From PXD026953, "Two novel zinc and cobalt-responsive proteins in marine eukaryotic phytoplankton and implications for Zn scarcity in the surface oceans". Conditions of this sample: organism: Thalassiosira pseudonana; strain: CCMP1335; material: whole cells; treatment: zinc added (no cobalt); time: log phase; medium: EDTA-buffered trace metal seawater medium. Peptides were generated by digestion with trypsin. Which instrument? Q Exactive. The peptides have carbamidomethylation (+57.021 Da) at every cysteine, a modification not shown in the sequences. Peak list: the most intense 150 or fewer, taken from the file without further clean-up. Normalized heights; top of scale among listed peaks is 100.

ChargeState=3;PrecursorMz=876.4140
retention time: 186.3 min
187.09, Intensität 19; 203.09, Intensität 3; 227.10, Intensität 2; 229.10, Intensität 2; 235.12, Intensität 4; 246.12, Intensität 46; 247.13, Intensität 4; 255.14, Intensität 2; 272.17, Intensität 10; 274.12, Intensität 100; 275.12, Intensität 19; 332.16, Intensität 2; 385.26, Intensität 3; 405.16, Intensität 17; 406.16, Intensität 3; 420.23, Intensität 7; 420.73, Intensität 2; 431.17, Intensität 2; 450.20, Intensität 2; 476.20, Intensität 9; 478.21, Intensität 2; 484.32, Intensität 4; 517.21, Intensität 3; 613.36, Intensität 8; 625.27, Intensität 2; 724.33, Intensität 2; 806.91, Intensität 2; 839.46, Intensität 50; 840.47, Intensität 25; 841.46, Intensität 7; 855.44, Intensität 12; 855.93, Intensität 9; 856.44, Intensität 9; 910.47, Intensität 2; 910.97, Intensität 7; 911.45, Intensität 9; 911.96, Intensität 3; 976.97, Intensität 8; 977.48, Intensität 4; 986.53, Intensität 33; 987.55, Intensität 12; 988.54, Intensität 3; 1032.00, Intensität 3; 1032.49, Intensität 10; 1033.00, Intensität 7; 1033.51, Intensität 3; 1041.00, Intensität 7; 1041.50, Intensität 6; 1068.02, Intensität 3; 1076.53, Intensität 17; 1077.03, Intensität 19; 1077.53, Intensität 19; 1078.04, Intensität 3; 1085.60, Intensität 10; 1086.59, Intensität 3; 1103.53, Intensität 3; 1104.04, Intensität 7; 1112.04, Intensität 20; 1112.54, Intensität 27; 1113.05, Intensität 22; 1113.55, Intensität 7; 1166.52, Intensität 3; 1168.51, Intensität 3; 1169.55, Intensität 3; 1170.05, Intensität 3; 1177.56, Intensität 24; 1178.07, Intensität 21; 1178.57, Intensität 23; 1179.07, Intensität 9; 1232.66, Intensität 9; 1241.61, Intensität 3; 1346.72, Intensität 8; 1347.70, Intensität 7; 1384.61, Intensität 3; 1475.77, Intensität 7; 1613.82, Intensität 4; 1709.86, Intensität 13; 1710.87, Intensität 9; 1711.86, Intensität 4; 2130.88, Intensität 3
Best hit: SWMAAQDQPHENFVFPEEVLPR
Confidence: 0.99
Intensity explained: 82%
Backbone bonds with an ion: 17 of 21
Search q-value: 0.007
Measured neutral mass: 2626.220 Da
Residues whose order the peaks leave open: S1-W2, D7-Q8, P16-E17, P21-R22
Identified fragments: y2 272.17, y3 385.26, y4 484.32, y5 613.36, y7 839.46, y7^2 420.23, y8 986.53, y9 1085.60, y10 1232.66, y11 1346.72, y12 1475.77, y13^2 806.91, y14 1709.86, y14^2 855.44, y16^2 976.97, y17^2 1041.00, y18^2 1076.53, y19^2 1112.04, y20^2 1177.56, b2 274.12, b3 405.16, b4 476.20, y2-NH3 255.14, y15-H2O^2 910.47, y17-H2O^2 1032.00, y17-NH3^2 1032.49, y18-NH3^2 1068.02, y19-NH3^2 1103.53, a2 246.12, internal-MA 203.09, internal-PE 227.10, internal-PH 235.12, internal-DQPH 478.21, internal-PHENF 625.27, a2 13C 247.13, b2 13C 275.12, b3 13C 406.16, y7^2 13C 420.73, y7 13C 840.47, y7 13C2 841.46, y16^2 13C 977.48, y17-NH3^2 13C 1033.00, y17-NH3^2 13C2 1033.51, y17^2 13C 1041.50, y18^2 13C 1077.03, y18^2 13C2 1077.53, y18^2 13C3 1078.04, y19-NH3^2 13C 1104.04, y19^2 13C 1112.54, y20^2 13C 1178.07, y20^2 13C2 1178.57, y20^2 13C3 1179.07, y14 13C 1710.87, y14 13C2 1711.86